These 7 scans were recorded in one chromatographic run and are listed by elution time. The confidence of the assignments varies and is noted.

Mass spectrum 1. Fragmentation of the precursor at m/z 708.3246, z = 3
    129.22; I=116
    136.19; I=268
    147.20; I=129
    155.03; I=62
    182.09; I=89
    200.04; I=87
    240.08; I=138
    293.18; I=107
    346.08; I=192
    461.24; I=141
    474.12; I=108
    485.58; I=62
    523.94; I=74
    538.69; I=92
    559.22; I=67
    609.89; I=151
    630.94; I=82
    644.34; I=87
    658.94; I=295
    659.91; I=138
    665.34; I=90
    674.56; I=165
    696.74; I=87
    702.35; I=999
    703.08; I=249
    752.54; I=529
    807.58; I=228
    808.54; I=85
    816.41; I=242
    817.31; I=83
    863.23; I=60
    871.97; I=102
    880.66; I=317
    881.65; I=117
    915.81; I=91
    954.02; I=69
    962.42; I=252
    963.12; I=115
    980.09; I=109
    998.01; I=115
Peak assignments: -
Interpretation: unknown

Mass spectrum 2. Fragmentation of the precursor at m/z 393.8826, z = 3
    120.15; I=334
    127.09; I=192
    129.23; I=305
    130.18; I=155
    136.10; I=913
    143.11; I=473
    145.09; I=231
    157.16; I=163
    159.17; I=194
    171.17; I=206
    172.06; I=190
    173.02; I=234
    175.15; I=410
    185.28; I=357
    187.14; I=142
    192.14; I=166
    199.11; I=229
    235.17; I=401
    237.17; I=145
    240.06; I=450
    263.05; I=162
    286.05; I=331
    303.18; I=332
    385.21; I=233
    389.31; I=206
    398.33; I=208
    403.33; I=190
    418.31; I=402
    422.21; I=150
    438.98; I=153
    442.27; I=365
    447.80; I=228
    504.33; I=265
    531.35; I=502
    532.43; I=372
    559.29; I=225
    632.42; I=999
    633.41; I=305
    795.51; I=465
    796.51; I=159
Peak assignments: -
Interpretation: unidentified

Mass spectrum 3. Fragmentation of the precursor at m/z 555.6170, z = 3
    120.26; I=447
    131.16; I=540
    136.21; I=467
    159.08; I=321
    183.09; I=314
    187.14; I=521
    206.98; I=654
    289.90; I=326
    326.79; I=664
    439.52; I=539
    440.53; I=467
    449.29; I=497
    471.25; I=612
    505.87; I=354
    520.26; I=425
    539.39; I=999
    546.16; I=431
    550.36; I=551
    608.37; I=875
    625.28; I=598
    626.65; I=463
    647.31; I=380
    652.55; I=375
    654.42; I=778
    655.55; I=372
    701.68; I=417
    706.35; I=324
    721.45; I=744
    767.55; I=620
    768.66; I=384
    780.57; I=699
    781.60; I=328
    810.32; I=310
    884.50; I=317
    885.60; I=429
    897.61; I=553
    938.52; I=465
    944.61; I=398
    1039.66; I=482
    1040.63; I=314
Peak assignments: 546.16 is y4+, 647.31 is y5+ +T, 810.32 is y6+ +Y, 938.52 is y7+ +Q, 1039.66 is y8+ +T, 520.26 is y8++, 625.28 is y10++ +PI, 159.08 is b2+ +SA, 131.16 is a2+, 120.26 is immonium F, 136.21 is immonium Y, 1040.63 is y8+ 13C
Interpretation: SALGSPITQYTSHFR [secure]
Formula: C74H113N21O23 | Bonds covered: 7 of 14

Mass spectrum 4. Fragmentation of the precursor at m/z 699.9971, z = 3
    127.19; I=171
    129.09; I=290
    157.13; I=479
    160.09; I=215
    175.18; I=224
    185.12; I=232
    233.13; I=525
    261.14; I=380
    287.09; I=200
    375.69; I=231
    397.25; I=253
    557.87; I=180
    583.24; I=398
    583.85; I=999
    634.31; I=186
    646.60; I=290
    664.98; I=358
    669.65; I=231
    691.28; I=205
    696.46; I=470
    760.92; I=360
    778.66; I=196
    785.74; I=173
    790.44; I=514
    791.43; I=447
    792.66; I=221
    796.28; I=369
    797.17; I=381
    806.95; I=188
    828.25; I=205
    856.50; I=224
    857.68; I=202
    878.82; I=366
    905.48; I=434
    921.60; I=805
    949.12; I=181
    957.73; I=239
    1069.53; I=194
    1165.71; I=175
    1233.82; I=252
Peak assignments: 175.18 is y1+ +R, 696.46 is y11++, 760.92 is y12++ +E, 796.28 is y13++ +A, 129.09 is b2+ +AG, 905.48 is b16++, 157.13 is y1-H2O+, 921.60 is y7+ or y15++
Interpretation: AGQSYAEVWQGFVDDRNR [probable]
Formula: C91H132N28O30 | Bonds covered: 6 of 17

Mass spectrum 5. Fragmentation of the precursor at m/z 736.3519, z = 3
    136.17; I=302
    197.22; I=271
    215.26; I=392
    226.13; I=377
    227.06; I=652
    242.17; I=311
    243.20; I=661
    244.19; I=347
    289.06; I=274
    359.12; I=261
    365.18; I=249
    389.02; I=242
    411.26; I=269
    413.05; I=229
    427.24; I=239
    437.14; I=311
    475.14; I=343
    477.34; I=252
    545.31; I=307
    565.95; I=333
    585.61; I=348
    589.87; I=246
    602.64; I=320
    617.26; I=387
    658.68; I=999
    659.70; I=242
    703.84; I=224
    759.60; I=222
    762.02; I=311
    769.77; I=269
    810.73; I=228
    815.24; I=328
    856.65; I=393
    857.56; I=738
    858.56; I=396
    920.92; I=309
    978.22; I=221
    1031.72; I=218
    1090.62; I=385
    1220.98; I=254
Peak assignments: -
Interpretation: none found

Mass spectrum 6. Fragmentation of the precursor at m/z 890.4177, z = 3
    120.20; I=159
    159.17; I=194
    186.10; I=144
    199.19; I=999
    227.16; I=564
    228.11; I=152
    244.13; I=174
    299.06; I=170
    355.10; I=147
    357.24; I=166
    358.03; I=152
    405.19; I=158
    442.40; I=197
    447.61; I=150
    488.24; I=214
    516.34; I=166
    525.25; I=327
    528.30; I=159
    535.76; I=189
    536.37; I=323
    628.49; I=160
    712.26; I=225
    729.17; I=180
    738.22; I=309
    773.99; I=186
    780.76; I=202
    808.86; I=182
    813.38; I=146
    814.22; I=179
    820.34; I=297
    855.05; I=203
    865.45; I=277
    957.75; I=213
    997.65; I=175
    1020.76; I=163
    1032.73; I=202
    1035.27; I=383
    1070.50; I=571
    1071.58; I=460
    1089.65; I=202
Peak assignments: -
Interpretation: unknown

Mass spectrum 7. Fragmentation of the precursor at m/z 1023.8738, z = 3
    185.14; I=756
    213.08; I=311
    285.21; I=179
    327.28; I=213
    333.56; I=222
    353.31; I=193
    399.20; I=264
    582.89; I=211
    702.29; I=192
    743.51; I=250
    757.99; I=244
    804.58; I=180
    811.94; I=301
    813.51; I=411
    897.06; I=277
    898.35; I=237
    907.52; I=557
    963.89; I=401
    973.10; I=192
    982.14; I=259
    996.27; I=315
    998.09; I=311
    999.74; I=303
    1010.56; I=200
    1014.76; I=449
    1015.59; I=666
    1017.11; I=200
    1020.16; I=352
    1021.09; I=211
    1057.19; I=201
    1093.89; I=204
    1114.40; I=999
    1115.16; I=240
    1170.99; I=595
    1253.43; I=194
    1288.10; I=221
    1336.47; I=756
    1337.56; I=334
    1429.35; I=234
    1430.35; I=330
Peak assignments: 743.51 is y7+, 963.89 is y20++, 1114.40 is y23++ +DSV, 1170.99 is y24++ +I, 1288.10 is y26++ +AY, 1336.47 is y27++ +P, 1429.35 is y29++ +AD, 213.08 is b2+ +LV, 399.20 is b4+ +AD, 185.14 is a2+, 702.29 is a7+, 898.35 is y19-NH3++ or y19-H2O++
Interpretation: LVADPAYIDSVLGDGASRAEAIAAPTLDAVK [favoured]

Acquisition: The biological source of the sample is Methylorubrum extorquens PA1. Peptides were produced with trypsin as the protease. Spectra from Orbitrap Fusion, fragmentation method HCD. Fragments were measured at unit resolution, so match them within 0.5 m/z.